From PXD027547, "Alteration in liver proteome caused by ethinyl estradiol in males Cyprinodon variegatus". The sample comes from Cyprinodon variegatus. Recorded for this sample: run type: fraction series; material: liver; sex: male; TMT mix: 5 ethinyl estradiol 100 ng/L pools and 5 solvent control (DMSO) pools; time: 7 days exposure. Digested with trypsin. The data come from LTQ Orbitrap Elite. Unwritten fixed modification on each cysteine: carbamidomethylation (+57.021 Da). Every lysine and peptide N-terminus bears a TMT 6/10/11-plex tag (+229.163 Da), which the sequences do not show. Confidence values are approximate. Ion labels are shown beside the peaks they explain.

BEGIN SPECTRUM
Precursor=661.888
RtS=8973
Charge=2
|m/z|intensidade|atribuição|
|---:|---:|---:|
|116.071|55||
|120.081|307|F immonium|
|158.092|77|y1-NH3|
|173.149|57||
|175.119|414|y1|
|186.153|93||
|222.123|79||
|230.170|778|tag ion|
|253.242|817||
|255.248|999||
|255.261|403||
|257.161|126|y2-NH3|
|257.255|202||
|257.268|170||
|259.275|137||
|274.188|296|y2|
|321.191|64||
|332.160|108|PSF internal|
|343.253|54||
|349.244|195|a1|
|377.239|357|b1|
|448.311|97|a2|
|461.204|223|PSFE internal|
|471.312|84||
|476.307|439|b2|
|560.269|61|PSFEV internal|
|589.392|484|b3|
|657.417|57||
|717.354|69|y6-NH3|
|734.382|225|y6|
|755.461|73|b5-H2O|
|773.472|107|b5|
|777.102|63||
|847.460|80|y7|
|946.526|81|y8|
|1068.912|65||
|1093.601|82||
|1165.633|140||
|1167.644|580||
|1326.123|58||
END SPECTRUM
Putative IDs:
1. FVLPSFEVR (99%)
Calculated monoisotopic mass: 1321.7597 Da; Explained intensity: 52%; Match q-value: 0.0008; Neutral mass: 1321.761 Da